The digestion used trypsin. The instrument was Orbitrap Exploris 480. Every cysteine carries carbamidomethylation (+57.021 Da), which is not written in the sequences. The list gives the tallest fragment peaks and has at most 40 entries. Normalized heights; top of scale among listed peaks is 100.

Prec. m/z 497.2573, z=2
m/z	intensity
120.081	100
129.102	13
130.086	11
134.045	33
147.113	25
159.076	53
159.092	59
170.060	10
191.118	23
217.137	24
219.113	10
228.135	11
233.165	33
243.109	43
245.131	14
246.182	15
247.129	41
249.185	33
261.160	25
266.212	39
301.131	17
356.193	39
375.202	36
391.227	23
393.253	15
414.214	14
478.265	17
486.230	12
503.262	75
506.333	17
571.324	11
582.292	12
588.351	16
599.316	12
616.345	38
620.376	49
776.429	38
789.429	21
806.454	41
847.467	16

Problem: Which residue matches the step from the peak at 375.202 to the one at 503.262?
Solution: The gap equals 128.060 and corresponds to glutamine (Q), which has a residue mass of 128.059.

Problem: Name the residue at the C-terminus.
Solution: That is aspartate (D).

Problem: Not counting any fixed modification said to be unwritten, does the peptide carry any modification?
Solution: Modifications to report: none.

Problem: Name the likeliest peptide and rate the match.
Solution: FINQIMLD (secure, 99%)

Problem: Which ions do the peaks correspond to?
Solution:
* 120.081 = immonium F
* 134.045 = y1
* 233.165 = a2
* 247.129 = y2
* 261.160 = b2
* 356.193 = int(INQ)
* 375.202 = b3
* 486.230 = b4-NH3
* 503.262 = b4
* 588.351 = a5
* 599.316 = b5-NH3
* 616.345 = b5

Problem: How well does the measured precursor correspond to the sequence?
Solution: Computed m/z 497.2573, giving -0.1 ppm error.

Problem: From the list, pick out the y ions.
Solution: y1 and y2.

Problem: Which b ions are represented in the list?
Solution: b2, b3, b4 and b5.